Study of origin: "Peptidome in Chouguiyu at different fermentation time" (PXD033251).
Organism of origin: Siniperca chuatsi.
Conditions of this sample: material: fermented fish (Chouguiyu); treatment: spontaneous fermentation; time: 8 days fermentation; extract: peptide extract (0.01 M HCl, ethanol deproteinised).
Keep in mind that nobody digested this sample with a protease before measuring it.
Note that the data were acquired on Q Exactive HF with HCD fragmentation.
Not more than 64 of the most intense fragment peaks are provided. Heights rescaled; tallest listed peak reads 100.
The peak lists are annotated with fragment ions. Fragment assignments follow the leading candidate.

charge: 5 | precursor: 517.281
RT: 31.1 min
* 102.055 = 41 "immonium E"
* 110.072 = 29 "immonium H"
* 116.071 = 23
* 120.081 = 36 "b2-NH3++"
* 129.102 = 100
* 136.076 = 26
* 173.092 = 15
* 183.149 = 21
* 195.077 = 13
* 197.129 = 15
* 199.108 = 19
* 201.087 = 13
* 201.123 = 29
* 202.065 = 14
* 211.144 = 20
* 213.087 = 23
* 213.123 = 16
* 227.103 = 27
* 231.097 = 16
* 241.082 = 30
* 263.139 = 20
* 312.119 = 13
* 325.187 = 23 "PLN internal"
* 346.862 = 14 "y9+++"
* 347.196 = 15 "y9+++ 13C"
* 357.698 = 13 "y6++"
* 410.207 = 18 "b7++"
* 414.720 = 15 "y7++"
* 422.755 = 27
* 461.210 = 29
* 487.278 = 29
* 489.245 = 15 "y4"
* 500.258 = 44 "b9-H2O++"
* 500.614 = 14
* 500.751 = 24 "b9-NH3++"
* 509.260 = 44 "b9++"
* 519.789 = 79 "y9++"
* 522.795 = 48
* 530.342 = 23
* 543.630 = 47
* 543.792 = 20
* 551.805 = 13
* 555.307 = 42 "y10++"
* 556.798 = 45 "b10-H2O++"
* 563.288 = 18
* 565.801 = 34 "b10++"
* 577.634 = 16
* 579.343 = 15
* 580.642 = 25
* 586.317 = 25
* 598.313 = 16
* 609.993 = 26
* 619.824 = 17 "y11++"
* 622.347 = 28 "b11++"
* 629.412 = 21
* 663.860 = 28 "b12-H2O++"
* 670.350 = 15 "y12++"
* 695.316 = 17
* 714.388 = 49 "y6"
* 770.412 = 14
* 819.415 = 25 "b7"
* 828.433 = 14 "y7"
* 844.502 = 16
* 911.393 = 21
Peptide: RVAPEEHPTLLTEAPLNPKANRE
Estimated probability: 90%
PTMs: none
Calculated monoisotopic mass: 2581.3612 Da
Explained intensity: 43%
Bond coverage: 10 of 22
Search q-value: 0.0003
Protein: Skeletal muscle alpha-actin (Q6TKP3)
Location: 97-119
Precursor neutral mass: 2581.369 Da
Order not fixed by the main ion series: R1-H7, P8-T9, P15-L16, P18-K19, A20-E23